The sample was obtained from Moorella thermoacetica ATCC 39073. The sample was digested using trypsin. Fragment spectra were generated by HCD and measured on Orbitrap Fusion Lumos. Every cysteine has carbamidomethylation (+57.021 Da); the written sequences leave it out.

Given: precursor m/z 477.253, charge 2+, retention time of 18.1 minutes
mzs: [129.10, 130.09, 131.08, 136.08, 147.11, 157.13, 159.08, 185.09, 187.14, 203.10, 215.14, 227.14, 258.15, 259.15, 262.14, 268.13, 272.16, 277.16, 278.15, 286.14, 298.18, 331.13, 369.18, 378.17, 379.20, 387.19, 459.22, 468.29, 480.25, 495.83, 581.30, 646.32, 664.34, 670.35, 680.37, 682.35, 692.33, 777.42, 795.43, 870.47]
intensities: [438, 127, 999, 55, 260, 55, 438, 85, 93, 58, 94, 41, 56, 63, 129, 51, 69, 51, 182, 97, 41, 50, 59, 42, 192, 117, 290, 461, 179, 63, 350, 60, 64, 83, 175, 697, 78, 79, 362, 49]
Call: SALTTTTMK, probability 0.99
PTMs: none | Monoisotopic mass: 952.4899 Da | Explained intensity: 69% | Cleavages seen: 7 of 8 | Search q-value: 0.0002 | Peptide ends: one end was not made by the enzyme
Annotation: 129.10 (y1-H2O), 130.09 (y1-NH3), 131.08 (a2), 147.11 (y1), 159.08 (b2), 185.09 (internal TT-H2O), 187.14 (internal LT-CO), 203.10 (internal TT), 215.14 (internal LT), 272.16 (b3), 278.15 (y2), 379.20 (y3), 480.25 (y4), 581.30 (y5), 664.34 (y6-H2O), 682.35 (y6), 777.42 (y7-H2O), 795.43 (y7)